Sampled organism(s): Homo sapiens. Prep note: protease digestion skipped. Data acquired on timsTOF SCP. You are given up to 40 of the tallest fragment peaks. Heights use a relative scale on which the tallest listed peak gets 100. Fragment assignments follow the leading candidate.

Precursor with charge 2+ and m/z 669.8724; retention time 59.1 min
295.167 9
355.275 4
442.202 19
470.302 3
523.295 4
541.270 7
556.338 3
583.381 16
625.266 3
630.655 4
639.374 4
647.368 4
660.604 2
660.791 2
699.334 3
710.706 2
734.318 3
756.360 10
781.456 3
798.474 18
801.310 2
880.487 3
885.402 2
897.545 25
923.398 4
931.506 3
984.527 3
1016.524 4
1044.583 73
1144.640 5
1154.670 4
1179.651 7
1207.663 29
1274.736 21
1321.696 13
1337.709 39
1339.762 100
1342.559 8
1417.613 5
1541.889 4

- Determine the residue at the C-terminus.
  Leucine or isoleucine [L/I].

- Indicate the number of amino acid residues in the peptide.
  The peptide has 11 residues.

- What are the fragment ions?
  {"y2+": 295.167, "y3+": 442.202, "y4+": 541.270, "y6+": 756.360, "b3+": 355.275, "b4+": 470.302, "b5+": 583.381, "b7+": 798.474, "b8+": 897.545, "b9+": 1044.583, "b10+": 1207.663, "b7-NH3+": 781.456, "a10+": 1179.651}

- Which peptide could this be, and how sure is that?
  KLIDLSQVM(+15.99)YL [99%]

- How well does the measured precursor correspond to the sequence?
  The calculated value is m/z 669.8705, and the resulting error is +2.8 ppm.

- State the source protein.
  Metastasis-associated in colon cancer protein 1 (MACC1, Q6ZN28), residues 336 to 346.

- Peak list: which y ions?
  y2, y3, y4 and y6.

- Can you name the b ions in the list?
  b3, b4, b5, b7, b8, b9 and b10.